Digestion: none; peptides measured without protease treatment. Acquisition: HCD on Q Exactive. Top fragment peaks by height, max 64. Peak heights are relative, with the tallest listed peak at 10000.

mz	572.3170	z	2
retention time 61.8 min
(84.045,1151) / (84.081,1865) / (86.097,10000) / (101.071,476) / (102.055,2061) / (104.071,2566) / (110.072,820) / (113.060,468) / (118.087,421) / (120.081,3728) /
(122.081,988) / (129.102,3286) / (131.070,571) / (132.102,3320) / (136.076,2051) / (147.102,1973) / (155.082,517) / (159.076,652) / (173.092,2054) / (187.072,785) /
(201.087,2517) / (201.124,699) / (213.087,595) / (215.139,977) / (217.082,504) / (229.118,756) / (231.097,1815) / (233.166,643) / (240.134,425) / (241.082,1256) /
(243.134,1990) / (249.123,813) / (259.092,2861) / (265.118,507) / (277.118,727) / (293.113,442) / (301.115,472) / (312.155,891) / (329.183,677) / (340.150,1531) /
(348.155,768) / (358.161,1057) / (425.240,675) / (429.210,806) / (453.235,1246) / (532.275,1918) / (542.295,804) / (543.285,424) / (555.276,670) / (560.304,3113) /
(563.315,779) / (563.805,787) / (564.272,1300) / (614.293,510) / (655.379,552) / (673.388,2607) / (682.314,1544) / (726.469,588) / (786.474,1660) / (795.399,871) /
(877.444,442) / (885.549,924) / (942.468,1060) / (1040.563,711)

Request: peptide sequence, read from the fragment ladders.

The uncharged mass of the precursor at m/z 572.3170 (2+) is 1142.619 Da.

y series, C-terminal end first, starting from the mass of water plus a proton (19.018):
y1 132.102: +113.084 = L/I
y ion 560.304: +428.202 = residues not identified by this step
y ion 673.388: +113.084 = L/I
y ion 786.474: +113.086 = L/I
y ion 885.549: +99.075 = V
From the end of the y ladder to the whole peptide (MH+): 258.08 = possibly E + E

The b ions, taken from the N-terminus, build up from a proton (1.007):
b2 259.092: +258.085 = possibly E + E
b3 358.161: +99.069 = V

What the steps support is [258.085]VLL[428.202]L; they leave the rest open. L is written for L/I.

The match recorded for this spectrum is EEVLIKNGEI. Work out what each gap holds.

The gap of 258.085 is EE, calculated 258.085.
The gap of 428.202 is KNGE, calculated 428.202.
The peptide's calculated mass is 1142.618 Da.

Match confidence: 99%
Ion assignments: 132.102 y1, 560.304 y5, 673.388 y6, 786.474 y7, 885.549 y8, 259.092 b2, 358.161 b3, 243.134 y2-H2O, 542.295 y5-H2O, 655.379 y6-H2O, 241.082 b2-H2O, 340.150 b3-H2O, 453.235 b4-H2O, 102.055 a1, 231.097 a2, 563.315 p-H2O++, 563.805 p-NH3++, 159.076 int. GE-CO, 187.072 int. GE, 201.124 int. EV-CO, 229.118 int. EV, 301.115 int. NGE, 429.210 int. KNGE, 84.045 immonium E-H2O, 84.081 immonium K-NH3, 86.097 immonium L/I